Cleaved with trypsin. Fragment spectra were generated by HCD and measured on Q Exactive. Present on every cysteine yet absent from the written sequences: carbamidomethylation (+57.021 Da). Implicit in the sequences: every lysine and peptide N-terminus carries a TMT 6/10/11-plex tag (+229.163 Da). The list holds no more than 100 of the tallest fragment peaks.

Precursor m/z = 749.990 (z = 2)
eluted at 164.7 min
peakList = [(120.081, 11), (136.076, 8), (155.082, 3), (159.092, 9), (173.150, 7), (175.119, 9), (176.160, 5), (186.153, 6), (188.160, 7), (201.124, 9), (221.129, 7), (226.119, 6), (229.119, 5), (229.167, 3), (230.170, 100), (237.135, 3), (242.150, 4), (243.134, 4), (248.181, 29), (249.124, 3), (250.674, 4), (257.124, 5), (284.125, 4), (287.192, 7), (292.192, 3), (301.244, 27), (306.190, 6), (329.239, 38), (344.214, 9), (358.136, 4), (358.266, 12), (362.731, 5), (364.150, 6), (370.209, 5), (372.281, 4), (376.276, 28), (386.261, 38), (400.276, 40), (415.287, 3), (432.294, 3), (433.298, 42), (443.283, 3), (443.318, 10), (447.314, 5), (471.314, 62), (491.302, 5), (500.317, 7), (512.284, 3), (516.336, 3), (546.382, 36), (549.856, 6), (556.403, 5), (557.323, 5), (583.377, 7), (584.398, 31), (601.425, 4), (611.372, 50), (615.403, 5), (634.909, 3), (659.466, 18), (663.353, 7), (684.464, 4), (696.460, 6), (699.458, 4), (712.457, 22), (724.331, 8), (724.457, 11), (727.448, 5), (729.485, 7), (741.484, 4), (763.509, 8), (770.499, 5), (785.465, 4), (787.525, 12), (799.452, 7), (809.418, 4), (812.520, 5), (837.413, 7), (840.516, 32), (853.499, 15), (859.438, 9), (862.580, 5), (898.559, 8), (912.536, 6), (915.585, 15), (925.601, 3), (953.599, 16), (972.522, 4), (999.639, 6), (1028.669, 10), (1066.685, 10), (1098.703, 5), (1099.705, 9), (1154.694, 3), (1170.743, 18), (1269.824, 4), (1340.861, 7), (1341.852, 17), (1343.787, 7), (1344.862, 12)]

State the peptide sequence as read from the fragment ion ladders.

The precursor has m/z 749.990 and charge 2+, which gives a neutral mass of 1497.965 Da.

From a start of water plus a proton (19.018), the y ions read from the C-terminal end:
y1 376.276: +357.258 = K(+229.16)
y2 433.298: +57.022 = G
y3 546.382: +113.084 = L/I
y4 659.466: +113.084 = L/I
y5 787.525: +128.059 = Q
y6 915.585: +128.060 = Q
y7 1028.669: +113.084 = L/I
y8 1099.705: +71.036 = A
y9 1170.743: +71.038 = A
MH+ minus the last y ion: 328.23 = V with the terminal +229.16

b ladder, starting at 1.007 for a proton, read from the N-terminus:
b1 329.239: +328.232 = V with the terminal +229.16
b2 400.276: +71.037 = A
b3 471.314: +71.038 = A
b4 584.398: +113.084 = L/I
b5 712.457: +128.059 = Q
b6 840.516: +128.059 = Q
b7 953.599: +113.083 = L/I
b8 1066.685: +113.086 = L/I
Subtract the last b ion from the whole peptide (MH+, less water): 414.28 = a mass that would fit G + K(+229.16)

Matched to VAAIQQILGK, 1497.965 Da calc. The ladders do not distinguish L from I.

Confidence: confident, 99%
Matched peaks:
mz,ion
376.28,y1
433.30,y2
546.38,y3
659.47,y4
787.53,y5
915.59,y6
1028.67,y7
1099.71,y8
1170.74,y9
329.24,b1
400.28,b2
471.31,b3
584.40,b4
712.46,b5
840.52,b6
953.60,b7
1066.69,b8
358.27,y1-H2O
415.29,y2-H2O
770.50,y5-NH3
898.56,y6-NH3
301.24,a1
372.28,a2
443.32,a3
556.40,a4
684.46,a5
812.52,a6
925.60,a7
741.48,prec-NH3++
242.15,internal-IQ
257.12,internal-QQ
370.21,internal-IQQ
230.17,cleaved tag